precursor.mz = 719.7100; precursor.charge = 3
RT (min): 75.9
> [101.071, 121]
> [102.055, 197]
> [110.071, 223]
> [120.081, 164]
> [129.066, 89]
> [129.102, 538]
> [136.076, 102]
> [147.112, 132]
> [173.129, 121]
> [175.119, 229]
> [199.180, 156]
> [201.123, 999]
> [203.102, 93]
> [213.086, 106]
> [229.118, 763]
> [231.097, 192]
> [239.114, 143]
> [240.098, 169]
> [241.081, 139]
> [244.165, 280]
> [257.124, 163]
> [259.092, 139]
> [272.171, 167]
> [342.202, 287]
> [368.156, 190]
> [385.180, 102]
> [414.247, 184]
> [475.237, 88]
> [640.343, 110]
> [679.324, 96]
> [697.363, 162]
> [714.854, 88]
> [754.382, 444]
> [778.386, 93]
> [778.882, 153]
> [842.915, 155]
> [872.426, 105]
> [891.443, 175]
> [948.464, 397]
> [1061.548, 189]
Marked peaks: imm(Q) 101.071, imm(E) 102.055, imm(H) 110.071, y1 175.119, a2 201.123, b2 229.118, internal QQ 257.124, y2 272.171, b3 342.202, internal QQQ 385.180, y4 414.247, y6 640.343, y7 697.363, y14-NH3 2+ 714.854, y8 754.382, y15-H2O 2+ 778.386, y15-NH3 2+ 778.882, y16-NH3 2+ 842.915, y9 891.443, y10 948.464, y11 1061.548
Ranking:
1) DILLQQQQQLGHGGPEAAPR selected as M+1, probability 50%
2) DILLQQ[+0.9840]QQQLGHGGPEAAPR, probability 10%
3) DILLQQQ[+0.9840]QQLGHGGPEAAPR, probability 10%
4) DILLQQQQ[+0.9840]QLGHGGPEAAPR, probability 10%
Observed mass: 2156.108 Da (M+1 peak)

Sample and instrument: The sample was prepared from Homo sapiens. Recorded for this sample: material: primary fibroblasts; treatment: interleukin 1-beta; extract: cytoplasmic fraction; method: Q Exactive, data-dependent, label-free. Digestion enzyme: trypsin. Precursor fragmentation: HCD.